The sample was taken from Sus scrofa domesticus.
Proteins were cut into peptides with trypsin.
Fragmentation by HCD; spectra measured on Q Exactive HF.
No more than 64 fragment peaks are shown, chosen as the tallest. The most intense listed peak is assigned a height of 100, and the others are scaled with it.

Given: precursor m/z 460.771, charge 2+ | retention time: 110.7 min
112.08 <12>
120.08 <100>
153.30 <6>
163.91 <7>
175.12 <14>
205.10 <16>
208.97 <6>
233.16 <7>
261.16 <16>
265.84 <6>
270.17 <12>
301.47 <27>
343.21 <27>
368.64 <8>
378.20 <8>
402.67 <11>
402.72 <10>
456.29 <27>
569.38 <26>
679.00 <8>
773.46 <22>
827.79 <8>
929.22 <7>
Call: FGFLLPAR [0.99]
Mods: none | Chemical formula: C46H69N11O9 | Calculated mass: 919.5280 Da | Intensity explained: 60% | Neutral mass: 919.527 Da
Matched peaks: 120.08 Imm-F, 175.12 y1, 205.10 b2, 233.16 internal FL-CO, 261.16 internal FL, 343.21 y3, 456.29 y4, 569.38 y5